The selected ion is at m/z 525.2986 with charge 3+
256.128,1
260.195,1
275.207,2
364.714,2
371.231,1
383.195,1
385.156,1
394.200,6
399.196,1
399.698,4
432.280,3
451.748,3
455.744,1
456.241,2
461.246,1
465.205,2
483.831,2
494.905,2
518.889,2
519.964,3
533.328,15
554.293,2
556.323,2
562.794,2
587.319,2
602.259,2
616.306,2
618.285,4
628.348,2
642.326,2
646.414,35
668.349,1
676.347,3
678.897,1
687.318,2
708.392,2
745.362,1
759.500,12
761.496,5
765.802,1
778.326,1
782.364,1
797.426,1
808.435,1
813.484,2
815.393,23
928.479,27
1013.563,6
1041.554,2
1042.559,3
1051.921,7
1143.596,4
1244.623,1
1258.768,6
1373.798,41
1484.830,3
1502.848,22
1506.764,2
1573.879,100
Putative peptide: AEDREK[hydroxyisobutyryl]LITTALK, probable, 90%
PTMs: hydroxyisobutyrylation on K6
Molecular formula: C68H120N18O24
Calculated mass: 1572.8723 Da
Intensity explained: 77%
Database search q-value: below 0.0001
Protein match: Dehydrogenase/reductase SDR family member 4 (Dhrs4, Q99LB2)
Species: Mus musculus
Residues whose order the peaks leave open: R4-K6, T10-A11, L12-K13
Ion assignments:
260.20  y2
432.28  y4
533.33  y5
646.41  y6
759.50  y7
1258.77  y10
1373.80  y11
1502.85  y12
815.39  b6
928.48  b7
1041.55  b8
678.90  y11-NH3(2+)
1484.83  y12-H2O
399.20  b6-H2O(2+)
562.79  b9-H2O(2+)
1013.56  a8
1573.88  p

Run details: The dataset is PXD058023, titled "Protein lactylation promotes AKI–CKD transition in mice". The biological source of the sample is Mus musculus. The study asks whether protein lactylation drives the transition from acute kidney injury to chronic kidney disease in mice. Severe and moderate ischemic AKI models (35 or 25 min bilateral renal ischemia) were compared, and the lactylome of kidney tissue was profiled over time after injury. The proteins had been digested by trypsin. The spectra were recorded on timsTOF Pro. Where isotope peaks gave a fragment's charge, it was converted to its singly charged m/z.